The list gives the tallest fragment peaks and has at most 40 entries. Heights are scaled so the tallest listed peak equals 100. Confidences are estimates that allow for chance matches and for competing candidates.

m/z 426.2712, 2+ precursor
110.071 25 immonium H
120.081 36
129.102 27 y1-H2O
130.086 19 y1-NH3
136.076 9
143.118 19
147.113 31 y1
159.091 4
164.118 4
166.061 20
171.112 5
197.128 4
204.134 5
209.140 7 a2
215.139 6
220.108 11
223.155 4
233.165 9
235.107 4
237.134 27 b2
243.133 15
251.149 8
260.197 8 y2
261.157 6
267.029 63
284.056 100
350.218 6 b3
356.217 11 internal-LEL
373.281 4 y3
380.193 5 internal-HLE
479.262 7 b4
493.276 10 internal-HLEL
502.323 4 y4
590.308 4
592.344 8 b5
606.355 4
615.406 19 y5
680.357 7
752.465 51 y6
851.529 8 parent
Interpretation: VHLELLK (high, 99%)
Share of listed intensity explained: 45%; Cleavages seen: 6 of 6; Protein match: Titin isoform X1 (ttn.1, A0AC58GHJ4); Location: 8716-8722; Organism: Danio rerio; Neutral mass: 850.528 Da; Order taken from the database: none

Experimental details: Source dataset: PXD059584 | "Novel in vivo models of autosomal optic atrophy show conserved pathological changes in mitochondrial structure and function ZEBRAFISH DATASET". Sampled organism(s): Danio rerio. The sample: material: larval heads. Proteolysis: trypsin. Spectra were acquired on Q Exactive. Processing: isotope clusters collapsed and converted to charge 1; other peaks left as measured.